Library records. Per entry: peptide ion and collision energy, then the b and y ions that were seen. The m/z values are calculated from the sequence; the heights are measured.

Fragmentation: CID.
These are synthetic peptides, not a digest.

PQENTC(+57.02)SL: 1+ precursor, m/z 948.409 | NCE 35
355.161;749 (b3)
379.165;237 (y3)
469.204;999 (b4)
480.212;137 (y4)
570.252;737 (b5)
594.255;287 (y5)
723.298;649 (y6)
730.282;924 (b6)
817.315;475 (b7)
851.356;175 (y7)

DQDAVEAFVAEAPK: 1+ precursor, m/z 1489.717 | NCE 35
430.157;20 (b4)
444.245;50 (y4)
515.282;240 (y5)
529.225;60 (b5)
614.351;290 (y6)
658.268;150 (b6)
729.305;330 (b7)
761.419;390 (y7)
832.456;480 (y8)
876.373;609 (b8)
961.499;290 (y9)
975.442;629 (b9)
1046.479;470 (b10)
1060.567;150 (y10)
1131.604;999 (y11)
1175.521;539 (b11)
1246.631;659 (y12)
1343.611;30 (b13)
1374.690;899 (y13)

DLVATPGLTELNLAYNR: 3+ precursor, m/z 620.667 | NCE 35
229.118;38 (b2)
289.162;76 (y2)
318.677;38 (y5 2+)
328.187;51 (b3)
375.698;63 (y6 2+)
432.240;63 (y7 2+)
452.225;771 (y3)
500.271;13 (b5)
523.262;999 (y4)
547.285;266 (y9 2+)
597.324;25 (b6)
603.828;632 (y10 2+)
636.346;240 (y5)
654.346;51 (b7)
680.865;25 (y12 2+)
750.389;341 (y6)
767.430;51 (b8)
816.441;38 (y15 2+)
863.473;38 (y7)
997.520;38 (b10)
1093.564;25 (y9)
1206.648;38 (y10)

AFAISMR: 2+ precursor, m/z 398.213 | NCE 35
175.119;80 (y1)
219.113;519 (b2)
290.150;350 (b3)
306.159;40 (y2)
362.694;70 (y6 2+)
393.191;60 (y3)
403.234;70 (b4)
490.266;30 (b5)
506.276;420 (y4)
577.313;999 (y5)

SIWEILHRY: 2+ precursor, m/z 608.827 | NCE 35
182.081;50 (y1)
201.123;50 (b2)
294.666;20 (y4 2+)
338.182;130 (y2)
387.203;50 (b3)
415.730;40 (y6 2+)
475.241;300 (y3)
508.769;539 (y7 2+)
516.245;120 (b4)
518.290;999 (b8 2+)
565.311;100 (y8 2+)
588.325;300 (y4)
629.329;50 (b5)
701.409;170 (y5)
742.413;30 (b6)
830.452;120 (y6)
879.472;80 (b7)
1016.531;120 (y7)
1035.573;50 (b8)